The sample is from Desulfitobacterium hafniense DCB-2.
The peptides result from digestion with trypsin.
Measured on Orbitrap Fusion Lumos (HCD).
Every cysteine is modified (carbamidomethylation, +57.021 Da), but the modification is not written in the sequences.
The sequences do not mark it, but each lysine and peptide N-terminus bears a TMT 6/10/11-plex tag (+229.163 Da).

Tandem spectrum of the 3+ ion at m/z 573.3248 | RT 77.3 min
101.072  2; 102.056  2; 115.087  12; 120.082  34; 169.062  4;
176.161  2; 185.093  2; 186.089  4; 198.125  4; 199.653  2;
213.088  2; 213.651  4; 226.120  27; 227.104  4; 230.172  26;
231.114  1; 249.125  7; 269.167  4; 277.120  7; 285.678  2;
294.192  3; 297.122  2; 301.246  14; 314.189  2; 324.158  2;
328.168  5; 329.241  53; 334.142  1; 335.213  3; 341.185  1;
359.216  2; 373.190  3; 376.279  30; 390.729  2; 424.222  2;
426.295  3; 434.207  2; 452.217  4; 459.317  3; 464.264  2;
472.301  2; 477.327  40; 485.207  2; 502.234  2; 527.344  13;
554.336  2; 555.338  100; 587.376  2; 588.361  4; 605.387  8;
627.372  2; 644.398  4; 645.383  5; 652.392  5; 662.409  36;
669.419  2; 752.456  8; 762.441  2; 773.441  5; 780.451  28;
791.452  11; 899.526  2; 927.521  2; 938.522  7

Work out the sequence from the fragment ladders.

In neutral form, the 3+ precursor at m/z 573.3248 has a mass of 1716.953 Da.

Take water plus a proton (19.018) as the start and read the y series from the C-terminus:
y1 376.279: +357.261 = K(+229.16)
y2 477.327: +101.048 = T
y3 605.387: +128.060 = Q
y4 662.409: +57.022 = G
y5 791.452: +129.043 = E
y6 938.522: +147.070 = F
Gap from the last y ion to MH+: 779.44 = an unresolved gap

b series | from N-terminus | start H+ (1.007):
b1 329.241: +328.234 = V with the terminal +229.16
b2 426.295: +97.054 = P
b3 555.338: +129.043 = E
b4 652.392: +97.054 = P
b5 780.451: +128.059 = Q
b6 927.521: +147.070 = F

We match the spectrum to VPEPQFEGQTK, calculated mass 1716.945 Da.

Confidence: 0.99
Peak labels: 101.072 = imm Q, 102.056 = imm E, 120.082 = imm F, 186.089 = internal GQ, 198.125 = internal PQ-CO, 226.120 = internal PQ, 227.104 = internal PE, 230.172 = tag ion, 249.125 = internal FE-CO, 277.120 = internal FE, 294.192 = y3-H2O++, 301.246 = a1, 324.158 = internal PEP, 329.241 = b1, 334.142 = internal FEG, 373.190 = internal PQF, 376.279 = y1, 426.295 = b2, 452.217 = internal PEPQ, 459.317 = y2-H2O, 477.327 = y2, 502.234 = internal EPQF, 527.344 = a3, 555.338 = b3, 587.376 = y3-H2O, 588.361 = y3-NH3, 605.387 = y3, 644.398 = y4-H2O, 645.383 = y4-NH3, 652.392 = b4, 662.409 = y4, 752.456 = a5, 762.441 = b5-H2O, 773.441 = y5-H2O, 780.451 = b5, 791.452 = y5, 899.526 = a6, 927.521 = b6, 938.522 = y6